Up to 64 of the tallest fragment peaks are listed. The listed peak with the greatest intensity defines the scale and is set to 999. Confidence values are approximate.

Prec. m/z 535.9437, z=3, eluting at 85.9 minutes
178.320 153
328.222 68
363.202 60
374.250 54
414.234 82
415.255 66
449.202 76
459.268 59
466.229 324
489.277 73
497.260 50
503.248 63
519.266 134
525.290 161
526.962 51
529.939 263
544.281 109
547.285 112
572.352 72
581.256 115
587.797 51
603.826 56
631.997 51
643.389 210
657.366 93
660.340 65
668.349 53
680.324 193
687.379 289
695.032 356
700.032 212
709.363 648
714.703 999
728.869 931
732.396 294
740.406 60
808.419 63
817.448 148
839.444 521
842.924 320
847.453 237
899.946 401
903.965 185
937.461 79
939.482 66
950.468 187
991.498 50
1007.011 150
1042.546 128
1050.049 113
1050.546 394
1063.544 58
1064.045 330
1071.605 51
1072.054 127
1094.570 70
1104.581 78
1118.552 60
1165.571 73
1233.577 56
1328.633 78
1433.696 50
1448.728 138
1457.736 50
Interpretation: RLSDLAGC[Carbamidomethyl]TLSAWR, 0.90
Formula: C68H112N22O21S; Precursor mass error: -0.0 ppm; Bonds covered: 7 of 13; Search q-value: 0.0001; Observed mass: 1604.809 Da; Order not shown by the fragments: L2-S3, L5-T9, A12-W13
Peak identities:
ion	m/z
y4+	519.27
z4+	503.25
z10+	1118.55
z11+	1233.58
z13+	1433.70
b10++	544.28
b11++	587.80
c3+	374.25
c4+	489.28
c9+	991.50
c10+	1104.58
c13+	1448.73
prec-H2O+++	529.94

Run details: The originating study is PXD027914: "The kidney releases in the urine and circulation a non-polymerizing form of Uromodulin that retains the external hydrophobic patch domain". Experimental condition: organism: Homo sapiens; method: Orbitrap Fusion Lumos, trypsin digest, EThcD. For digestion, trypsin was used. MS/MS fragmentation: EThcD.